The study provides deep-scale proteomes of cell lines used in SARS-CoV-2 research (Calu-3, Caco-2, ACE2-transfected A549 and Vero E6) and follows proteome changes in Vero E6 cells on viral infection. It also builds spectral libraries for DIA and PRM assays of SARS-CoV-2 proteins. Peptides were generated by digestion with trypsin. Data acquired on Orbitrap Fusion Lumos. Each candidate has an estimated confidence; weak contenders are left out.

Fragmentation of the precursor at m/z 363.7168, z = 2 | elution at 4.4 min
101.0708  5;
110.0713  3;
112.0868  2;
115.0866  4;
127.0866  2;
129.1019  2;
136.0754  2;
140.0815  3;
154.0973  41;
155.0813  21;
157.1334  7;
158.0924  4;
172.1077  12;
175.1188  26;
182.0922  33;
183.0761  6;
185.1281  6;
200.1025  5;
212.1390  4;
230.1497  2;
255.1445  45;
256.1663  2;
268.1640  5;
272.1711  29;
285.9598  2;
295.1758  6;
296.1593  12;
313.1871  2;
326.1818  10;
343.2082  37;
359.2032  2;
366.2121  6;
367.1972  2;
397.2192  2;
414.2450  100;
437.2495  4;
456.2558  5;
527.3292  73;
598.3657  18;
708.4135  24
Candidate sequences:
#1 QALAAPR (confidence 99%)
Mods: none; Monoisotopic mass: 725.4184 Da; Precursor mass error: +0.9 ppm; Explained intensity: 79%; Backbone bonds with an ion: 6 of 6; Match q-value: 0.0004; Observed mass: 725.419 Da
Peak identities:
101.0708  5 "a1";
110.0713  3 "unknown";
112.0868  2 "Imm-R-NH3";
115.0866  4 "unknown";
127.0866  2 "unknown";
129.1019  2 "unknown";
136.0754  2 "unknown";
140.0815  3 "unknown";
154.0973  41 "unknown";
155.0813  21 "unknown";
157.1334  7 "internal AL-CO";
158.0924  4 "y1-NH3";
172.1077  12 "a2";
175.1188  26 "y1";
182.0922  33 "b2-H2O";
183.0761  6 "b2-NH3";
185.1281  6 "internal AL";
200.1025  5 "b2";
212.1390  4 "unknown";
230.1497  2 "unknown";
255.1445  45 "y2-NH3";
256.1663  2 "internal ALA";
268.1640  5 "unknown";
272.1711  29 "y2";
285.9598  2 "unknown";
295.1758  6 "b3-H2O";
296.1593  12 "b3-NH3";
313.1871  2 "b3";
326.1818  10 "y3-NH3";
343.2082  37 "y3";
359.2032  2 "unknown";
366.2121  6 "b4-H2O";
367.1972  2 "b4-NH3";
397.2192  2 "y4-NH3";
414.2450  100 "y4";
437.2495  4 "b5-H2O";
456.2558  5 "unknown";
527.3292  73 "y5";
598.3657  18 "y6";
708.4135  24 "unknown"